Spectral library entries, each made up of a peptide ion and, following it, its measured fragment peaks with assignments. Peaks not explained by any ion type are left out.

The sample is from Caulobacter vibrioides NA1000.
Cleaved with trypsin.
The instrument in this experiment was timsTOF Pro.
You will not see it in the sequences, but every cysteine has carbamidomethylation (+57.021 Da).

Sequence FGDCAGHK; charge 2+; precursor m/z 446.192
  284.174	44 (y2)
  373.141	39 (b7^2)
  462.152	40 (b4-H2O)
  572.257	64 (y5)
  669.278	49 (y6-H2O)
  687.286	144 (y6)
  726.296	78 (y7-H2O)
  744.311	1000 (y7)
  891.383	142 (precursor)
Confidence: 0.99

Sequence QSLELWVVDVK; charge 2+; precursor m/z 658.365
  300.168	78 (int(LW))
  361.208	483 (y3)
  429.759	79 (y7^2)
  440.215	187 (b4-H2O)
  441.195	378 (b4-NH3)
  443.253	97 (y4-NH3)
  460.274	239 (y4)
  554.288	213 (b5-NH3)
  559.346	591 (y5)
  739.363	363 (b6-H2O)
  745.423	1000 (y6)
  838.445	131 (b7-H2O)
  856.454	102 (b7)
  858.513	432 (y7)
  937.531	75 (b8-H2O)
  987.555	134 (y8)
  1052.536	107 (b9-H2O)
  1053.548	140 (b9-H2O M+1)
  1100.626	145 (y9)
  1151.613	81 (b10-H2O)
Confidence: 0.99

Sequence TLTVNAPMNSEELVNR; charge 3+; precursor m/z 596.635
  316.183	226 (b3)
  388.232	239 (y3)
  472.228	202 (y8-NH3^2)
  501.312	339 (y4)
  586.274	171 (y10-NH3^2)
  594.786	841 (y10^2)
  600.328	162 (b6)
  630.308	193 (y11^2)
  630.349	1000 (y5)
  759.394	248 (y6)
  787.385	214 (y14^2)
  846.440	168 (y7)
Confidence: 0.99

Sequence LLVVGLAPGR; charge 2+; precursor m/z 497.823
  312.170	74 (y3-NH3)
  326.241	311 (b3)
  400.231	143 (y4)
  513.320	380 (y5)
  570.333	1000 (y6)
  669.405	955 (y7)
  768.470	627 (y8)
  881.552	79 (y9)
Confidence: 0.99